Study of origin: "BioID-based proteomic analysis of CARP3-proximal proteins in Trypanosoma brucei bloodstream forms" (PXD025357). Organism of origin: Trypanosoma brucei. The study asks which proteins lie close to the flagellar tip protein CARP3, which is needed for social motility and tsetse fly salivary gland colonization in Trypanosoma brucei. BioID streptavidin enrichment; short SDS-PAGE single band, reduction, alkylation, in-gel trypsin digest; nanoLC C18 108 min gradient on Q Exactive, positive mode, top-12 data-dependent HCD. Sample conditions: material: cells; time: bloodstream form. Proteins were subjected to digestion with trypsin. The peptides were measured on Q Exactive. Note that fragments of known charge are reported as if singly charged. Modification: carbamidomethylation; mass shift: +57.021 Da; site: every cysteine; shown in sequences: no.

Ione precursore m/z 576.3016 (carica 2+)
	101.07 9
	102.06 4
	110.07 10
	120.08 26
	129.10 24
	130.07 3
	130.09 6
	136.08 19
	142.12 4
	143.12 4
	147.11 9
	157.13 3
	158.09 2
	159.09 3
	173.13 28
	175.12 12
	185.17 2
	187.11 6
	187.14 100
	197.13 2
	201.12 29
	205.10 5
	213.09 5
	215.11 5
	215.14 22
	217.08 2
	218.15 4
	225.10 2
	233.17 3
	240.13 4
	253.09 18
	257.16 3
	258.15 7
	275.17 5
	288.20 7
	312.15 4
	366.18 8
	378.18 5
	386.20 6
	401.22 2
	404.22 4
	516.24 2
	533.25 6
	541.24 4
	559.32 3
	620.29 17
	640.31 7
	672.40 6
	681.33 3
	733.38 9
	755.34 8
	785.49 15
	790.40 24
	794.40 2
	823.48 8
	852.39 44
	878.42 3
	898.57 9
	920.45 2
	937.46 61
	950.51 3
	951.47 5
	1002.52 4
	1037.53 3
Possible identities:
1. TIFGLSEEQK | very high, 99%
PTMs: none; Chemical formula: C51H82N12O18; Monoisotopic mass: 1150.5870 Da; Mass error: +1.4 ppm; Intensity explained: 61%; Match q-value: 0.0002; Protein: Intraflagellar transport protein 140 (Tb10.61.2260, Q388F5); Position in protein: 248-257; Neutral mass: 1150.589 Da; Order not fixed by the main ion series: T1-I2
Assignments:
- 187.14: a2
- 937.46: y8
- 201.12: internal LS
- 173.13: internal LS-CO
- 120.08: imm. F
- 790.40: y7
- 129.10: y1-H2O
- 215.14: b2
- 620.29: y5
- 733.38: y6
- 147.11: y1
- 101.07: imm. Q
- 258.15: y2-NH3
- 130.09: y1-NH3
- 386.20: y3-H2O
- 533.25: y4
- 275.17: y2
- 205.10: internal FG
- 404.22: y3
- 102.06: imm. E
- 257.16: y2-H2O
- 920.45: y8-NH3
- 401.22: b4-H2O
- 217.08: internal SE
- 197.13: b2-H2O